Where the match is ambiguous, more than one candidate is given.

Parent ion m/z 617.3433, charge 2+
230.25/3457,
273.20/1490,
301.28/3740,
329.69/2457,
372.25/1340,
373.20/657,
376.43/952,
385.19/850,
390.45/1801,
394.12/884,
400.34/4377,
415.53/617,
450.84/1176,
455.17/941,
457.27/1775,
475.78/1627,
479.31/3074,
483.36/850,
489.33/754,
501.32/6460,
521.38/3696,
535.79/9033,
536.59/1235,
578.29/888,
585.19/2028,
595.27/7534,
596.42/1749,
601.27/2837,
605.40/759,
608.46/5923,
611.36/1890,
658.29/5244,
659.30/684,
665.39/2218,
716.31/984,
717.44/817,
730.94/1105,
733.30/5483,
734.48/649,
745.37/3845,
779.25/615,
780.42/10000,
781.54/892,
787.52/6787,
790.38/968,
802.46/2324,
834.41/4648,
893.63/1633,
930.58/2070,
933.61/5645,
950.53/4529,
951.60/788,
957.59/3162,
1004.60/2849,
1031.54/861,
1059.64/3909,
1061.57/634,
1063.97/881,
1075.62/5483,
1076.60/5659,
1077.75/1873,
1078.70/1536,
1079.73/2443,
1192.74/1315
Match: (+229.16)-AVTPFGQER
Probability: 99%
PTMs: a TMT 6/10/11-plex tag on the N-terminus; Precursor mass error: +0.3 ppm; Bond coverage: 7 of 8; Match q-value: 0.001; Observed mass: 1232.672 Da; Stretches of unproven order: P4-F5
Interpreted peaks: 273.20 a1, 301.28 b1, 372.25 a2, 400.34 b2, 483.36 b3-18, 489.33 y4, 501.32 b3, 608.46 prec-18^2, 733.30 y6, 734.48 y6 iso1, 745.37 b5, 802.46 b6, 834.41 y7, 930.58 b7, 933.61 y8, 1059.64 b8

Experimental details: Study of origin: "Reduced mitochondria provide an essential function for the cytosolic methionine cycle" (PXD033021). The sample originates from Paratrimastix pyriformis. Recorded for this sample: material: cells; tmt channels: differential centrifugation subcellular fractions (LOPIT). Digest: trypsin. The mass spectrometer used was Orbitrap Fusion, with CID as the fragmentation method. MS2 resolution: low (0.5 m/z tolerance).